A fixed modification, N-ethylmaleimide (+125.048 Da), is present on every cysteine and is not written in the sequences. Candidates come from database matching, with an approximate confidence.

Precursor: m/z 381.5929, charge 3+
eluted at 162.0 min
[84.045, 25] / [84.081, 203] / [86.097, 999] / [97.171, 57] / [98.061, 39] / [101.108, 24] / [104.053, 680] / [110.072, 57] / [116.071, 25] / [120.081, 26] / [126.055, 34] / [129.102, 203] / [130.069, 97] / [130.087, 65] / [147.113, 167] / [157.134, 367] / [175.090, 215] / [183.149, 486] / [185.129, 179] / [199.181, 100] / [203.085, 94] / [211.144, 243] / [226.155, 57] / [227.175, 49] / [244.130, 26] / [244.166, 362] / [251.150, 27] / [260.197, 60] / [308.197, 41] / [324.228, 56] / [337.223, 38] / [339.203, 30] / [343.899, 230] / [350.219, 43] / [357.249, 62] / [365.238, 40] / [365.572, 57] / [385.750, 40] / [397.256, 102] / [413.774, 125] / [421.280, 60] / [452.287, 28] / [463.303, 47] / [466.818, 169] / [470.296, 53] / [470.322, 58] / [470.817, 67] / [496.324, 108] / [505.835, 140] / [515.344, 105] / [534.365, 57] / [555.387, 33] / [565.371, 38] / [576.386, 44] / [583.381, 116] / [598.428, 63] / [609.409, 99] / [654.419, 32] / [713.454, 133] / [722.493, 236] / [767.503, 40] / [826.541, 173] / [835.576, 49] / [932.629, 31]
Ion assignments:
mz,ion
147.11,y1
260.20,y2
397.26,y3
496.32,y4
609.41,y5
722.49,y6
835.58,y7
932.63,y8
466.82,y8²⁺
515.34,y9²⁺
343.90,y9³⁺
211.14,b2
308.20,b3
421.28,b4
534.37,b5
129.10,y1-H2O
130.09,y1-NH3
183.15,a2
199.18,int(IL-CO)
227.18,int(IL)
251.15,int(HL)
324.23,int(PIL)
350.22,int(IVH)
463.30,int(LIVH)
84.08,immonium K-NH3
86.10,immonium L/I
101.11,immonium K
110.07,immonium H
Best candidate: LPPILIVHLK
Confidence in the match: 0.99
Alternatives: n/a
Precursor mass error: -1.6 ppm
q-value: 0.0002
Order not shown by the fragments: none
Likely also present: MAILDKLLPK [z=3] - b2 203.09, y2 244.17, y3 357.25, y5 598.43, y6 713.45, y7 826.54

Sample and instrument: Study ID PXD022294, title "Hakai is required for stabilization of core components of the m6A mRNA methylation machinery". Sample: Drosophila melanogaster. The study asks how the E3 ubiquitin ligase Hakai contributes to the m6A mRNA methyltransferase complex in Drosophila S2R+ cells. Proteome analyses compared Hakai-depleted cells with lacZ dsRNA control cells using SILAC forward and reverse label swaps, and label-free proteomes were acquired for control knockdowns. Sample details: strain: S2R+; material: cells; genotype: control knockdown (lacZ dsRNA). Digest: trypsin. The measurements used Q Exactive Plus as the mass spectrometer and HCD for fragmentation.